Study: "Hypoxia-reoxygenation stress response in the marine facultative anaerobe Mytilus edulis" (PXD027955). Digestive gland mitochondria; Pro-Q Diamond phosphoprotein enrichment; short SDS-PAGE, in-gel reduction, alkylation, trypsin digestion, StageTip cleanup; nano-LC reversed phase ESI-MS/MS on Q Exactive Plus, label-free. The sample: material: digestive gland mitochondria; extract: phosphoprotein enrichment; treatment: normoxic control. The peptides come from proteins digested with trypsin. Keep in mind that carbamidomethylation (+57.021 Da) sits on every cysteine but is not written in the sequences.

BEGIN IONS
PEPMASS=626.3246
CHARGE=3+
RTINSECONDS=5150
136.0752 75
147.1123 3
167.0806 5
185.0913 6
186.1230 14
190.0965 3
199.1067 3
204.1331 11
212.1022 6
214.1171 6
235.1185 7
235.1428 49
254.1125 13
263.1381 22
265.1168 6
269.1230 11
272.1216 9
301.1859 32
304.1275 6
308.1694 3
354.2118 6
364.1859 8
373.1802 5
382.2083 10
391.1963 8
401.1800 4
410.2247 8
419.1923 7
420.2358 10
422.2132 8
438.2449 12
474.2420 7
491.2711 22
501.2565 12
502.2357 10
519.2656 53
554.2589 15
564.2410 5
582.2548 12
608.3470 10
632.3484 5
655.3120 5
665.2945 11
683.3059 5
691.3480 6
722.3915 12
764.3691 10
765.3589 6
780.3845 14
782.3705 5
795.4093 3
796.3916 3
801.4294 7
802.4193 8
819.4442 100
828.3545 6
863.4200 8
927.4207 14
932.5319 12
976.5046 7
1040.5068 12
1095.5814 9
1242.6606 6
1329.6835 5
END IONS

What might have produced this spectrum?
VYTPSSFYIPNGLHPGK, high

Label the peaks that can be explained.
y8 = 819.4442 | imm Y = 136.0752 | internal PNGLH = 519.2656 | a2 = 235.1428 | y3 = 301.1859 | b2 = 263.1381 | b14-NH3++ = 780.3845 | y2-H2O = 186.1230 | b8-H2O = 927.4207 | internal PSS-H2O = 254.1125 | y9 = 932.5319 | y4 = 438.2449 | internal PSSFY = 582.2548 | b9-H2O = 1040.5068 | y7 = 722.3915 | internal PNG = 269.1230 | y2 = 204.1331 | y6 = 608.3470 | y4-H2O = 420.2358 | internal IPNG = 382.2083 | y10 = 1095.5814 | internal PSS = 272.1216 | internal NGLH = 422.2132 | y8++ = 410.2247 | y8-NH3 = 802.4193 | b3 = 364.1859 | internal HP = 235.1185 | internal PSSF = 419.1923 | internal YT = 265.1168 | internal PN = 212.1022 | internal PS = 185.0913 | y11 = 1242.6606 | internal PS-H2O = 167.0806 | b7 = 782.3705 | y12 = 1329.6835 | y1 = 147.1123 | internal TP = 199.1067 | internal GLH = 308.1694

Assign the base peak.
That's y8 at m/z 819.4442, in other words the last 8 residues (PNGLHPGK), charge 1+.